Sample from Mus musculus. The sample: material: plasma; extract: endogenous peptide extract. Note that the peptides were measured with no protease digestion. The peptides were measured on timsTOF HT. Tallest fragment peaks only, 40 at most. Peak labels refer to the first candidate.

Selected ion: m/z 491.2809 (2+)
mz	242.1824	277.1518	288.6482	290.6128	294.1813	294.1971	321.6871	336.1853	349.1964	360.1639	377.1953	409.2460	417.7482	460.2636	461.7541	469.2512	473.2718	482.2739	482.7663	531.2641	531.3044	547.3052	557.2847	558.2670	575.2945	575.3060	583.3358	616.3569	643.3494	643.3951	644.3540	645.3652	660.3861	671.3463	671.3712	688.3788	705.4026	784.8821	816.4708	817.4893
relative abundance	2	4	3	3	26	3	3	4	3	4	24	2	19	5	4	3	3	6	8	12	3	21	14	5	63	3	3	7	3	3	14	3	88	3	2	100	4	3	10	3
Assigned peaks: 277.1518 y2-NH3, 294.1813 y2, 349.1964 a3, 360.1639 b3-NH3, 377.1953 b3, 482.2739 parent-H2O^2, 482.7663 parent-NH3^2, 557.2847 b5-H2O, 558.2670 b5-NH3, 575.2945 b5, 660.3861 a6, 671.3463 b6-NH3, 688.3788 b6, 816.4708 b7
Top candidate: RGYPTIKF
Conf.: 45%
Also possible: RGYPTLKF - 45%
Precursor neutral mass: 980.547 Da